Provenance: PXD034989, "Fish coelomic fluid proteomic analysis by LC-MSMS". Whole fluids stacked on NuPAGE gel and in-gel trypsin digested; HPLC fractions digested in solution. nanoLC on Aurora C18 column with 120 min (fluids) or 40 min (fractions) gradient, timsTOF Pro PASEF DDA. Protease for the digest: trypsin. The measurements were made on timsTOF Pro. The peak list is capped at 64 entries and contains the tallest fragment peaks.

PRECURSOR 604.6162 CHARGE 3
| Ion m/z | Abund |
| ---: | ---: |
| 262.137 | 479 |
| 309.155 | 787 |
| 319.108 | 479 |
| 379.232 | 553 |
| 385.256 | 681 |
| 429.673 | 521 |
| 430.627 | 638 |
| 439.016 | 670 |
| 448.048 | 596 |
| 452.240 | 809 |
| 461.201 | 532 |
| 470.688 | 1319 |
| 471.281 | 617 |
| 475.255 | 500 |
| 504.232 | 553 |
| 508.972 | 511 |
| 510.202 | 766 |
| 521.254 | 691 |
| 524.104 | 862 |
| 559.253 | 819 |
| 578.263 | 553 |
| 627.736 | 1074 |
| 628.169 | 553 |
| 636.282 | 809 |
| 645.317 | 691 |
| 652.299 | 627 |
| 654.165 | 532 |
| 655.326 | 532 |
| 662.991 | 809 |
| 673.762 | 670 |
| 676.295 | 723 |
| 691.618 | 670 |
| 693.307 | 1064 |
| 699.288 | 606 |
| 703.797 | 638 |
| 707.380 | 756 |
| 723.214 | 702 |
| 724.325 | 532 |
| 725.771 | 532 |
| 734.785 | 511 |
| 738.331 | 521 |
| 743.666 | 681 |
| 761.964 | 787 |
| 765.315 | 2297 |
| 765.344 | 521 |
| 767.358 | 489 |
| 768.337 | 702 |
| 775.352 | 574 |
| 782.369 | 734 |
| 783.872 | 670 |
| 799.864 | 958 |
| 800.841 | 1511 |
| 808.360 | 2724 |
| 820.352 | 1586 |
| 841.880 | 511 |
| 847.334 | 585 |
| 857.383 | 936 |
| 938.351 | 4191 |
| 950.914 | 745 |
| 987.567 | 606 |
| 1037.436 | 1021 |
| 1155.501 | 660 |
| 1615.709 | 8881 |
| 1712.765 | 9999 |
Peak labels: 262.137 = y2 | 461.201 = internal PDTF | 504.232 = y5-NH3 | 521.254 = y5 | 578.263 = y10 2+ | 636.282 = y6 | 693.307 = y12-H2O 2+ | 765.315 = y7 | 808.360 = y14 2+ | 1155.501 = y10 | 1615.709 = y14 | 1712.765 = y15
Top hit: VPPDTFFDKEDGTTDK, 90%
PTMs: none
Theoretical neutral mass: 1810.8261 Da
Error: +0.4 ppm
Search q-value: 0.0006
Measured neutral mass: 1810.827 Da
Order not shown by the fragments: P3-F6, F7-K9, G12-T14, D15-K16